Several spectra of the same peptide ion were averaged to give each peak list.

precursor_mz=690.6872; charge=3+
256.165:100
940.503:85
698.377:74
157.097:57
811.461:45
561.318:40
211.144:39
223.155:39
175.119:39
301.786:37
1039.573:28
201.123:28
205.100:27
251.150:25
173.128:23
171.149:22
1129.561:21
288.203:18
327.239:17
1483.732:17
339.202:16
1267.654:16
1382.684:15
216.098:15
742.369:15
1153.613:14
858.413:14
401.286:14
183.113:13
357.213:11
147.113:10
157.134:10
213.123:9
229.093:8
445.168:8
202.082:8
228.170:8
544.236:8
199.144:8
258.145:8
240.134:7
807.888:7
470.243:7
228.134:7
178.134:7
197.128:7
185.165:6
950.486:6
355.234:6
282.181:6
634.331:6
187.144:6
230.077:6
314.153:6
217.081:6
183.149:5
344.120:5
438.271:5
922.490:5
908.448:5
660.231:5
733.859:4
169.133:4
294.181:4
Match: VGVVTMTDNNVEIHC[Carbamidomethyl]LIR
Confidence: confident
Competing matches: none close
Chemical formula: C87H148N26O28S2
Calculated monoisotopic mass: 2069.0398 Da
Cleavages seen: 16 of 17
Species: Escherichia coli
Annotated peaks:
  175.12 y1
  288.20 y2
  401.29 y3
  561.32 y4
  698.38 y5
  811.46 y6
  940.50 y7
  1039.57 y8
  1153.61 y9
  1267.65 y10
  634.33 y10²⁺
  1382.68 y11
  1483.73 y12
  742.37 y12²⁺
  807.89 y13²⁺
  858.41 y14²⁺
  157.10 b2
  256.17 b3
  355.23 b4
  922.49 y7-H2O
  733.86 y12-NH3²⁺
  438.27 b5-H2O
  228.17 a3
  327.24 a4
  171.15 int VV-CO
  173.13 int VT-CO
  183.11 int VT-H2O
  199.14 int VV
  201.12 int VT
  202.08 int DN-CO
  217.08 int TD
  223.16 int IH-CO
  229.09 int NN
  230.08 int DN
  251.15 int IH
  344.12 int DNN
  357.21 int GVVT
  445.17 int TDNN

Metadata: The sample is from Escherichia coli. How were the ions fragmented? By HCD.